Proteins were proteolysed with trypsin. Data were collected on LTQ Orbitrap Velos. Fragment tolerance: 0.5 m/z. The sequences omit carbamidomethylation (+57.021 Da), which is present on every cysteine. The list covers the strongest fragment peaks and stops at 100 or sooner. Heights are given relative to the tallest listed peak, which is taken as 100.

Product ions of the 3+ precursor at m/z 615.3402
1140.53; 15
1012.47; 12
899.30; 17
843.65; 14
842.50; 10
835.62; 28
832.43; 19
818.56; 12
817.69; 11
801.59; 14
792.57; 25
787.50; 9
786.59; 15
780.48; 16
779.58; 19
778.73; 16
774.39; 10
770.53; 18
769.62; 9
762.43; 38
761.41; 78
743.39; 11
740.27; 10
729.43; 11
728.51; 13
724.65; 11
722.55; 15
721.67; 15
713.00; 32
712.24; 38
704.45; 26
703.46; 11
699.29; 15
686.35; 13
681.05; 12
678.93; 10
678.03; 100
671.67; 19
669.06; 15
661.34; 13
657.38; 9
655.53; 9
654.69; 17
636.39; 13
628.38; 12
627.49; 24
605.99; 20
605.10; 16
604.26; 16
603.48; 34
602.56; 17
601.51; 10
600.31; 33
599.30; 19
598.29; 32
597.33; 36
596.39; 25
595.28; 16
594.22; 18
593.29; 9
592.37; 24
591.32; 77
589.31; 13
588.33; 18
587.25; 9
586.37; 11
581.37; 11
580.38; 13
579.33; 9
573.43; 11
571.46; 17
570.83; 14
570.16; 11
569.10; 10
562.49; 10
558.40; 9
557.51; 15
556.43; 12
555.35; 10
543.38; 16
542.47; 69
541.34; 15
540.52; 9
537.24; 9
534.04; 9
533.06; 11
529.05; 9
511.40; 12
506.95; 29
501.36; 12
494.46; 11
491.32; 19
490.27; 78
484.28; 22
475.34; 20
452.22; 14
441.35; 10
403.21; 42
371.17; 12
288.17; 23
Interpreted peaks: 288.17 [y2 +IR] | 403.21 [y3 +D] | 490.27 [y4 +S] | 591.32 [y5 +T] | 704.45 [y6 +L] | 761.41 [y7 +G] | 832.43 [y8 +A] | 573.43 [y11²⁺ +SLL] | 681.05 [y14²⁺ +GSA] | 801.59 [y16²⁺ +QL] | 371.17 [b3 +IEQ] | 484.28 [b4 +L] | 541.34 [b5 +G] | 699.29 [b7 +SA] | 1012.47 [b10 +SLL] | 506.95 [b10²⁺] | 542.47 [b11²⁺ +A] | 1140.53 [b12 +G] | 570.83 [b12²⁺] | 627.49 [b13²⁺ +L] | 678.03 [b14²⁺ +T] | 835.62 [b17²⁺ +SDI] | 686.35 [y6-H2O] | 743.39 [y7-H2O] | 491.32 [y4 iso1] | 592.37 [y5 iso1] | 762.43 [y7 iso1]
Best match: IEQLGSASLLAGLTSDIR - 0.99
Mods: none; Elemental formula: C79H138N22O28; Theoretical neutral mass: 1843.0051 Da; Backbone bonds with an ion: 13 of 17; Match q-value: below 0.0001; Measured neutral mass: 1842.999 Da